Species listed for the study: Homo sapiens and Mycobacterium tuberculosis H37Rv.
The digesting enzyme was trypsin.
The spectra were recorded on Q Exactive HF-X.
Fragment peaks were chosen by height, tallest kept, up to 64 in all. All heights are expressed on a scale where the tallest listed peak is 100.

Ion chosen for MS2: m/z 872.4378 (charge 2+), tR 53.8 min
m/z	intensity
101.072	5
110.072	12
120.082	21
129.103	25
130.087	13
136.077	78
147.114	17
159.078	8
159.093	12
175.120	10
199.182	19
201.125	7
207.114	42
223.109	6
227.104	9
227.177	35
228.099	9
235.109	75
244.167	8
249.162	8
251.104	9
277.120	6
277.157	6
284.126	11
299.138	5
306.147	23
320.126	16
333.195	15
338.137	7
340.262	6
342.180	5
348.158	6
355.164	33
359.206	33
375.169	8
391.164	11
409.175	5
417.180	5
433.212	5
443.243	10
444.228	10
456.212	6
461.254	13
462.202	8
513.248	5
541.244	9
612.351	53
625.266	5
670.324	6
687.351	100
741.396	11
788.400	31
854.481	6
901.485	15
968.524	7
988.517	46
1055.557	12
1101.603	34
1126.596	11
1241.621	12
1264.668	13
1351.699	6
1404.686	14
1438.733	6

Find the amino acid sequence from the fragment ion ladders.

A precursor at m/z 872.4378 with charge 2+ means a neutral mass of 1742.861 Da.

y ions read from the C-terminal end; the starting point is water plus a proton (19.018):
y1 147.114: +128.096 = K
y2 333.195: +186.081 = W
y3 461.254: +128.059 = Q
y5 687.351: +226.097 = possibly E + P
y6 788.400: +101.049 = T
y7 901.485: +113.085 = L/I
y8 988.517: +87.032 = S
y9 1101.603: +113.086 = L/I
y10 1264.668: +163.065 = Y
y11 1351.699: +87.031 = S
y12 1438.733: +87.034 = S
Interval from the last y ion to the full peptide (MH+): 305.14 = a gap of unknown composition

In the b series, reading runs from the N-terminus and begins at a proton (1.007):
b2 235.109: +234.102 = possibly A + Y, or F + S, or H + P
b3 306.147: +71.038 = A

Combined: (234.102 Da)ASSYLSLT(226.097 Da)QWK. These steps give only the mass of each gap. Mass does not tell L from I, so L stands for either.

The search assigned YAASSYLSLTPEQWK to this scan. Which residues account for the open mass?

YA weighs 234.100, for the gap of 234.102.
PE weighs 226.095, for the gap of 226.097.
The whole peptide comes to 1742.852 Da, against 1742.861 measured.

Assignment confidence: firm
Peak labels: y5+ (687.351), imm. Y (136.077), b2+ (235.109), y8+ (988.517), a2+ (207.114), y9+ (1101.603), internal-PEQ (355.164), y6+ (788.400), y1-H2O+ (129.103), b3+ (306.147), y1+ (147.114), internal-SSY-H2O (320.126), y7+ (901.485), y2+ (333.195), y10+ (1264.668), y1-NH3+ (130.087), y3+ (461.254), imm. W (159.093), y3-H2O+ (443.243), y3-NH3+ (444.228), internal-PE (227.104), internal-PEQW (541.244), internal-SY (251.104), b5-H2O+ (462.202), b4-H2O+ (375.169), internal-AS (159.078), internal-YL-CO (249.162), internal-LS (201.125), internal-SSY (338.137), y11+ (1351.699), internal-YL (277.157), y5-NH3+ (670.324), y12+ (1438.733), internal-TPEQ (456.212), internal-SY-CO (223.109), b6-H2O+ (625.266), internal-ASSY (409.175), imm. Q (101.072)